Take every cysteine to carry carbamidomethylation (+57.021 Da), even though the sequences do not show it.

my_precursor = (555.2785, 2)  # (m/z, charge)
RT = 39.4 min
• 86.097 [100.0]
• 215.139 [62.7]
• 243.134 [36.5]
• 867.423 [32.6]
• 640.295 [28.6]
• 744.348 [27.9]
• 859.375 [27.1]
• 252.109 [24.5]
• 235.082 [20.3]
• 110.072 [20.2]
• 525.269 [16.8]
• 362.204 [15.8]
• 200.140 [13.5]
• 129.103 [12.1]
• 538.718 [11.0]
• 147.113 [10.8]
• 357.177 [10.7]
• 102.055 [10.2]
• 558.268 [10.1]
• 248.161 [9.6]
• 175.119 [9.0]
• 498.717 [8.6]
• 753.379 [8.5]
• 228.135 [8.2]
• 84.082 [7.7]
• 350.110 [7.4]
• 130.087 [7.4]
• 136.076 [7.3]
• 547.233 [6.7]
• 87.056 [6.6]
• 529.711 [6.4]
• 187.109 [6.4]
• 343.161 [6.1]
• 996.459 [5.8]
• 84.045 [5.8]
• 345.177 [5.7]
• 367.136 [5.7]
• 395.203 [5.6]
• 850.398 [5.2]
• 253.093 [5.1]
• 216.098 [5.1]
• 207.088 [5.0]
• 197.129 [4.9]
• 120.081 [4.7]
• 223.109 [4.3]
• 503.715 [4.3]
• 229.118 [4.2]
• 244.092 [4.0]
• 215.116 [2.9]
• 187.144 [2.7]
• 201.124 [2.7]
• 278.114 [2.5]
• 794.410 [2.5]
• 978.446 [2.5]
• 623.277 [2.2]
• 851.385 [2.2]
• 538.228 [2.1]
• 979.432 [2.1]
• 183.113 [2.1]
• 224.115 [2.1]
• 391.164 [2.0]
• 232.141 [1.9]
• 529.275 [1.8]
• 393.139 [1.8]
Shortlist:
* LENIDYNTK 99%
Elemental formula: C48H76N12O18 | Monoisotopic mass: 1108.5401 Da | Precursor error: +2.2 ppm | Backbone bonds with an ion: 8 of 8 | Taxon: Drosophila melanogaster | Observed mass: 1108.542 Da
Marked peaks:
- y1, 147.113
- y2, 248.161
- y3, 362.204
- y4, 525.269
- y5, 640.295
- y6, 753.379
- y7, 867.423
- y8, 996.459
- b2, 243.134
- b3, 357.177
- y1-H2O, 129.103
- y1-NH3, 130.087
- y3-NH3, 345.177
- y7-NH3, 850.398
- y8-H2O, 978.446
- y8-NH3, 979.432
- a2, 215.139
- NI-CO internal, 200.140
- ID-CO internal, 201.124
- NT internal, 216.098
- NI internal, 228.135
- ID internal, 229.118
- EN internal, 244.092
- YN internal, 278.114
- NID internal, 343.161
- DYN internal, 393.139
- imm(E-H2O), 84.045
- imm(K-NH3), 84.082
- imm(L/I), 86.097
- imm(N), 87.056
- imm(E), 102.055
- imm(Y), 136.076

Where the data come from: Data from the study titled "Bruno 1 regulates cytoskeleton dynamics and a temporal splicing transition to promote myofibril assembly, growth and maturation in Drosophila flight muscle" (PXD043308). Biological source: Drosophila melanogaster. Experimental condition: material: flight muscle. The peptides come from proteins digested with trypsin. Spectra from Q Exactive HF, fragmentation method HCD.